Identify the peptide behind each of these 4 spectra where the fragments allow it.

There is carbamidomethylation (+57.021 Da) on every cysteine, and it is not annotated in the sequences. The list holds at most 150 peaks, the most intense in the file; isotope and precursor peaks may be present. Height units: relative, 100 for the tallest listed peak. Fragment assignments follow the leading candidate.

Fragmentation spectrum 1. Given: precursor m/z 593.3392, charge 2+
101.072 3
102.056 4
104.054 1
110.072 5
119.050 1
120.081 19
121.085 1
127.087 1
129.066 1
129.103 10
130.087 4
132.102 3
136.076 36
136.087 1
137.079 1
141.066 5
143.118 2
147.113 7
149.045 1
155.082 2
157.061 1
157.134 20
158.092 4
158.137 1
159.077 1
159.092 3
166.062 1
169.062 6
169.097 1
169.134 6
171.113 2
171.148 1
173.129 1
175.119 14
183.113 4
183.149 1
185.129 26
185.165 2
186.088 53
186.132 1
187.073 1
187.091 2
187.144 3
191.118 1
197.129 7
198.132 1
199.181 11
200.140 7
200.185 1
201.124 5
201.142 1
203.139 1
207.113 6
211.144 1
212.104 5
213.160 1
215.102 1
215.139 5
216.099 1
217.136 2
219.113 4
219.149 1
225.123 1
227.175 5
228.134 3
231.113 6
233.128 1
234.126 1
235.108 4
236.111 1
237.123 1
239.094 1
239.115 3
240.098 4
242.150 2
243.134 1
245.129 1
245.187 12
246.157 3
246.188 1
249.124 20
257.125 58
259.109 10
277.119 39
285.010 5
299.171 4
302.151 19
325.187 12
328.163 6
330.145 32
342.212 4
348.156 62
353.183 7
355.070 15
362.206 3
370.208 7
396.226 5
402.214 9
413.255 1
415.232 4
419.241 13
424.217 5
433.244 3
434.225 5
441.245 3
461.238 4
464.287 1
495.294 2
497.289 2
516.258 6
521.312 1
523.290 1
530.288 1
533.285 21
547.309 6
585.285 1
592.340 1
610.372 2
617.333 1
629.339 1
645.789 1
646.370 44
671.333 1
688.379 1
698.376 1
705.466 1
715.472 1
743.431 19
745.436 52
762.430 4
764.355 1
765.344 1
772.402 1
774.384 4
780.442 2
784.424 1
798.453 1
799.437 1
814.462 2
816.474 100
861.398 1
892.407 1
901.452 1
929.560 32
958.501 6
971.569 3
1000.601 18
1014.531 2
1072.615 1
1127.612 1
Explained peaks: y_1 (175.119), y_3 (419.241), y_4 (533.285), y_5 (646.370), y_6 (745.436), y_7 (816.474), y_8 (929.560), y_9 (1000.601), b_2 (186.088), b_3 (257.125), b_4 (370.208), b_5 (441.245), y_3-NH3 (402.214), y_4-NH3 (516.258), y_5-NH3 (629.339), b_2-NH3 (169.062), b_3-H2O (239.115), b_3-NH3 (240.098), b_4-NH3 (353.183), b_5-NH3 (424.217), b_6-NH3 (523.290), a_2 (158.092), a_4 (342.212), a_5 (413.255), int(AV-CO) (143.118), int(AL-CO) (157.134), int(AV) (171.113), int(AL) (185.129), int(VL-CO) (185.165), int(LN-CO) (200.140), int(NP) (212.104), int(VL) (213.160), int(PF-CO) (217.136), int(LN) (228.134), int(PF) (245.129), int(NAL) (299.171), int(LNP) (325.187), imm F (120.081), imm F M+1 (121.085), int(AL-CO) M+1 (158.137), int(AL) M+1 (186.132), b_2 M+1 (187.091), int(LN-CO) M+1 (201.142)
Best match: ANALAVLNPFR (99%)

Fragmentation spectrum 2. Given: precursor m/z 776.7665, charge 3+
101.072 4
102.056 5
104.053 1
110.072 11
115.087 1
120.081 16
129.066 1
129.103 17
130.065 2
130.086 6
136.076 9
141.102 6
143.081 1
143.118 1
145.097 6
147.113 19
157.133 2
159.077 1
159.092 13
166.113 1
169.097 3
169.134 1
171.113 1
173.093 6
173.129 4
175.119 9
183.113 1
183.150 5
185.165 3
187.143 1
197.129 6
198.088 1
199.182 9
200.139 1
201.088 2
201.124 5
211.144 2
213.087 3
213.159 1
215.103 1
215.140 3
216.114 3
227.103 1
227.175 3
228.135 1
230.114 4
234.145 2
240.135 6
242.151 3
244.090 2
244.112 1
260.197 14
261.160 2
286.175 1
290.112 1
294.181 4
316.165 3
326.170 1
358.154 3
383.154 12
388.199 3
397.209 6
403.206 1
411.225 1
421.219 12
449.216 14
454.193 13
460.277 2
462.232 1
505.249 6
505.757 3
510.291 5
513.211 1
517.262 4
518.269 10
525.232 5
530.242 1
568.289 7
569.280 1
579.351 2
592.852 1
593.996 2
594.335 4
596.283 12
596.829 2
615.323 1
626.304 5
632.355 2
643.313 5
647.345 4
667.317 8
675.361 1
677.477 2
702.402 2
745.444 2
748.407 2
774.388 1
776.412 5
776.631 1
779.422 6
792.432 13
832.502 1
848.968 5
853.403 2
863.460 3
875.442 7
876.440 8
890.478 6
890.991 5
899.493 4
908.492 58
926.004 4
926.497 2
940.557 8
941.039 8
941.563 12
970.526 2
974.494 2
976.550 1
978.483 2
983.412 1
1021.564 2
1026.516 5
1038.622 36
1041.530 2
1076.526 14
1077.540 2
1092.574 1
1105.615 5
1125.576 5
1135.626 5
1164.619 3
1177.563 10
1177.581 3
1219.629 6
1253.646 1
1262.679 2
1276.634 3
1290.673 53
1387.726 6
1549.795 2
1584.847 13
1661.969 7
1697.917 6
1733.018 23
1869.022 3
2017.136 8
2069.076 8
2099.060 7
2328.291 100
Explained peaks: y_1 (147.113), y_2 (260.197), y_4 (460.277), y_6 (632.355), y_7 (745.444), y_9 (941.563), y_10 (1038.622), y_15 (1661.969), y_16 (1733.018), y_17++ (940.557), y_18 (2017.136), b_4 (449.216), b_5 (596.283), b_6 (667.317), b_7 (853.403), b_8++ (505.249), b_10 (1219.629), b_11 (1290.673), b_12 (1387.726), b_14++ (792.432), b_15++ (848.968), b_16++ (899.493), b_17 (1869.022), b_18++ (970.526), b_19 (2069.076), y_1-H2O (129.103), y_1-NH3 (130.086), y_6-NH3 (615.323), b_16-H2O++ (890.478), b_16-NH3++ (890.991), b_17-H2O++ (926.004), a_2 (197.129), a_4 (421.219), a_5 (568.289), a_11 (1262.679), p (2328.291), int(LTA) (286.175), int(PPV) (294.181), int(PPVLTA) (579.351), imm Q (101.072), imm E (102.056), imm H (110.072), imm F (120.081), imm W (159.092)
Best match: (-17.03)-QLSHFAWRPLAPPVLTAAEIK (99%)

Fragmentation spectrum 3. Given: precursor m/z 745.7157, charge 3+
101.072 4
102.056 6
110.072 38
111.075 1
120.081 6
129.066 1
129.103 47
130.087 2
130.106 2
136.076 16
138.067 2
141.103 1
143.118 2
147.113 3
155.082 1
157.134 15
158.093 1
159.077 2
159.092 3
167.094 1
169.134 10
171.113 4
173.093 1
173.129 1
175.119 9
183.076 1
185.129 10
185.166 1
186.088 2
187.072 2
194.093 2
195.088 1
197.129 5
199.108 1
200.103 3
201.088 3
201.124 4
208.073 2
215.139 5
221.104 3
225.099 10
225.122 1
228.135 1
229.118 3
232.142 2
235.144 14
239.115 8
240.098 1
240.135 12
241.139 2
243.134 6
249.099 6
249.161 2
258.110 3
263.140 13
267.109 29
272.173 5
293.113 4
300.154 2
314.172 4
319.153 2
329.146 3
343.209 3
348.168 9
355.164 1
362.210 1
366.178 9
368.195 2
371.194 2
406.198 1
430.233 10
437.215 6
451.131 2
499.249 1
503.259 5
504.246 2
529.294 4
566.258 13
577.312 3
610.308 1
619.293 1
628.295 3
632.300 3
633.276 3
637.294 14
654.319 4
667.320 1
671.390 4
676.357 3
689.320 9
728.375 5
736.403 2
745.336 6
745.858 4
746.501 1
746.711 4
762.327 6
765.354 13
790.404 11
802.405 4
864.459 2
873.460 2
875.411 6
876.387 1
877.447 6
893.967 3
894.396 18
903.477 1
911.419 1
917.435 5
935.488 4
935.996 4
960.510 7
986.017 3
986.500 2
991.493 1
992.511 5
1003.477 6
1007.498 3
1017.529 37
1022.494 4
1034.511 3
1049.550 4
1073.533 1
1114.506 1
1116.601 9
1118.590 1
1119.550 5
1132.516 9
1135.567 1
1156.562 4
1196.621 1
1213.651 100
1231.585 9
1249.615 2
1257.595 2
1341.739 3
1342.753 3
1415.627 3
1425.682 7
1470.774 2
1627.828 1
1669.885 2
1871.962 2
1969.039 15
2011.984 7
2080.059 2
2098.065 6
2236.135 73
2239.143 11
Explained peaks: y_1 (175.119), y_2 (272.173), y_3 (343.209), y_4 (529.294), y_5 (676.357), y_6 (790.404), y_7 (903.477), y_8 (960.510), y_9 (1017.529), y_10 (1116.601), y_11 (1213.651), y_12 (1341.739), y_13 (1470.774), y_15 (1669.885), y_17++ (935.488), y_18 (1969.039), y_19 (2098.065), y_19++ (1049.550), b_2 (267.109), b_3 (366.178), b_4 (437.215), b_5 (566.258), b_6 (637.294), b_6++ (319.153), b_7 (765.354), b_8 (894.396), b_9 (1022.494), b_10 (1119.550), y_1-NH3 (158.093), y_11-NH3 (1196.621), y_19-H2O (2080.059), b_2-H2O (249.099), b_3-H2O (348.168), b_6-H2O (619.293), b_8-H2O (876.387), a_2 (239.115), int(VA-CO) (143.118), int(PV-CO) (169.134), int(VA) (171.113), int(AE-CO) (173.093), int(AE-H2O) (183.076), int(PV) (197.129), int(AQ) (200.103), int(AE) (201.088), int(EV-CO) (201.124), int(IN) (228.135), int(EV) (229.118), int(QE-H2O) (240.098), int(QE) (258.110), int(EVA) (300.154), int(EAQ) (329.146), int(VAEA) (371.194), imm Q (101.072), imm E (102.056), imm H (110.072), imm F (120.081), imm W (159.092), imm H M+1 (111.075), y_17++ M+1 (935.996), y_12 M+1 (1342.753)
Best match: HEVAEAQEKPVGGINFWAPR (99%)

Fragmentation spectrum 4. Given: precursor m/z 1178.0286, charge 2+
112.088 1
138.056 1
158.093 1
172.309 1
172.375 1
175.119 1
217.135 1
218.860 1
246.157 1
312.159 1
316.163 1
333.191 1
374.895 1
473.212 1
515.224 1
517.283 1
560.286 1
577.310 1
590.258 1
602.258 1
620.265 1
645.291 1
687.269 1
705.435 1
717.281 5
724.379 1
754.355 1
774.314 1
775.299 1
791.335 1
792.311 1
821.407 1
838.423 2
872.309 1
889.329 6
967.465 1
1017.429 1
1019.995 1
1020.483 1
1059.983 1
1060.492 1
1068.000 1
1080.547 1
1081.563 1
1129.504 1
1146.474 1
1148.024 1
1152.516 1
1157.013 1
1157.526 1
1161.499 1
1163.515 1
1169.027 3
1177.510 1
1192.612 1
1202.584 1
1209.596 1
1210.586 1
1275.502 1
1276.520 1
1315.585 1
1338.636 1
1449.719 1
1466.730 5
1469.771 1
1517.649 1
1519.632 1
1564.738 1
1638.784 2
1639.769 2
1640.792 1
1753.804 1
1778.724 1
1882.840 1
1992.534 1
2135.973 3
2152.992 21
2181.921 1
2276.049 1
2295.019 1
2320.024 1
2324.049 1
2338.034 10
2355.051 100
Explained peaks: y_1 (175.119), y_2 (246.157), y_3 (333.191), y_5 (577.310), y_6 (724.379), y_7 (838.423), y_8 (967.465), y_9 (1080.547), y_10 (1209.596), y_11 (1338.636), y_12 (1466.730), y_14 (1638.784), y_15 (1753.804), y_16 (1882.840), y_18 (2152.992), b_4 (473.212), b_5 (602.258), b_6 (717.281), b_8 (889.329), b_9 (1017.429), b_10 (1146.474), b_11 (1275.502), b_13 (1517.649), y_1-NH3 (158.093), y_3-NH3 (316.163), y_5-NH3 (560.286), y_13-NH3 (1564.738), y_18-NH3 (2135.973), y_18-H2O++ (1068.000), b_8-NH3 (872.309), p-H2O++ (1169.027), p (2355.051), int(DNRE) (515.224), imm R-NH3 (112.088)
Best match: SDNREDGDKEELENFPFSAR (60%)

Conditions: Sample species: Trypanosoma brucei. Proteins were subjected to digestion with trypsin. The experiment used Q Exactive as its mass spectrometer. Multiply charged fragments may be listed at their singly charged m/z, since the data were charge-deconvoluted.